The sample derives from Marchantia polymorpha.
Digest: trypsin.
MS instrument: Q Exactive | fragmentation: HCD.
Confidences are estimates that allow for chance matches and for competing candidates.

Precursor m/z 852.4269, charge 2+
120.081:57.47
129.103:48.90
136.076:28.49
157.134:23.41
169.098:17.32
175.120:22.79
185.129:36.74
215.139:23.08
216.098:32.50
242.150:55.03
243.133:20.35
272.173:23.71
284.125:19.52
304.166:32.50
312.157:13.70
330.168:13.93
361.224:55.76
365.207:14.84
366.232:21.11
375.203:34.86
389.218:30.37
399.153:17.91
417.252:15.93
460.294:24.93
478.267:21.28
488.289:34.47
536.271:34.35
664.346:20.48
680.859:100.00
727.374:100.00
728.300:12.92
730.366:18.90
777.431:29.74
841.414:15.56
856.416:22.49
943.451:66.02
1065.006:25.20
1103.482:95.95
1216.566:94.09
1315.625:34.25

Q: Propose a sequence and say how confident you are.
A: ALGFVLC[Carbamidomethyl]SEPEQTPR, probability 99%

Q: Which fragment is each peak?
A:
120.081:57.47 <imm. F>
129.103:48.90 <?>
136.076:28.49 <?>
157.134:23.41 <a2>
169.098:17.32 <?>
175.120:22.79 <y1>
185.129:36.74 <b2>
215.139:23.08 <?>
216.098:32.50 <?>
242.150:55.03 <b3>
243.133:20.35 <?>
272.173:23.71 <y2>
284.125:19.52 <?>
304.166:32.50 <int GFV>
312.157:13.70 <?>
330.168:13.93 <?>
361.224:55.76 <a4>
365.207:14.84 <?>
366.232:21.11 <?>
375.203:34.86 <?>
389.218:30.37 <b4>
399.153:17.91 <?>
417.252:15.93 <int LGFV>
460.294:24.93 <a5>
478.267:21.28 <?>
488.289:34.47 <b5>
536.271:34.35 <?>
664.346:20.48 <?>
680.859:100.00 <?>
727.374:100.00 <y6>
728.300:12.92 <?>
730.366:18.90 <?>
777.431:29.74 <?>
841.414:15.56 <?>
856.416:22.49 <y7>
943.451:66.02 <y8>
1065.006:25.20 <?>
1103.482:95.95 <y9>
1216.566:94.09 <y10>
1315.625:34.25 <y11>

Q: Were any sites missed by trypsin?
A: Zero missed sites.